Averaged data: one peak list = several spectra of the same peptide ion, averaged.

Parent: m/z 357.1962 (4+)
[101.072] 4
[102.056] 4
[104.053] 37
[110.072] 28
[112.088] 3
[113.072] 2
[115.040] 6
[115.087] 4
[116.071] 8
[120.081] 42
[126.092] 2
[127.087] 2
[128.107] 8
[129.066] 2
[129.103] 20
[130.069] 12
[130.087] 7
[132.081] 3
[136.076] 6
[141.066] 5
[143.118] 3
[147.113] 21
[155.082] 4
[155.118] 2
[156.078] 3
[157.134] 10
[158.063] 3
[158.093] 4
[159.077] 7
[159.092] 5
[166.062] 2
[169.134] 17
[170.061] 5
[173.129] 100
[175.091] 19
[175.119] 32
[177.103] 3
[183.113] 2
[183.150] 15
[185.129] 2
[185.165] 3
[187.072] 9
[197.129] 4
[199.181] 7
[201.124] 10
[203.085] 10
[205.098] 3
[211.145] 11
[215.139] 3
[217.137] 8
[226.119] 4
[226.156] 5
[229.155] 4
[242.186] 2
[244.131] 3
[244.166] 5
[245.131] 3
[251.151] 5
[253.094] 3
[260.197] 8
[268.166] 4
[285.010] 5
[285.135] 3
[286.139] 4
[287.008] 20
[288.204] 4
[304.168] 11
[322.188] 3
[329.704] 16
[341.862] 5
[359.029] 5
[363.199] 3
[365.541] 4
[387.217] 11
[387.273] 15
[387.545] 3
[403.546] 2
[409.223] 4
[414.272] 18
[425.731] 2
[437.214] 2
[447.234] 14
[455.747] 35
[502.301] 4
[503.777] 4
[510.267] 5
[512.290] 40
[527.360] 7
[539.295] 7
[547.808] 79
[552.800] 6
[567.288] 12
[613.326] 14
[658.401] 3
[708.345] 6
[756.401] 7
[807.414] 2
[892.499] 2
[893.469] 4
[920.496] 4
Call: SLMALHDRDVIR (prob. 99%)
Formula: C60H104N20O18S; Source protein: Formate acetyltransferase 1 (pflB, P09373); Protein positions: 510-521; Species: Escherichia coli
Identified fragments: y1 at 175.119 | y2 at 288.204 | y3 at 387.273 | y4 at 502.301 | y5 at 658.401 | y5++ at 329.704 | y6++ at 387.217 | y7++ at 455.747 | y7+++ at 304.168 | y8++ at 512.290 | y8+++ at 341.862 | y9++ at 547.808 | y9+++ at 365.541 | y10++ at 613.326 | y10+++ at 409.223 | b2 at 201.124 | y1-NH3 at 158.093 | y6-NH3 at 756.401 | y7-NH3 at 893.469 | y7-NH3++ at 447.234 | y8-NH3++ at 503.777 | y9-NH3++ at 539.295 | b2-H2O at 183.113 | a2 at 173.129 | int. AL-CO at 157.134 | int. MA-CO at 175.091 | int. AL at 185.129 | int. MA at 203.085 | int. LM-CO at 217.137 | int. LM at 245.131 | int. LH at 251.151 | int. HD at 253.094 | int. ALH at 322.188 | int. ALHD at 437.214 | Imm-M at 104.053 | Imm-H at 110.072 | Imm-R-NH3 at 112.088

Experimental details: In terms of species, the sample is from Escherichia coli. Fragmentation technique: HCD.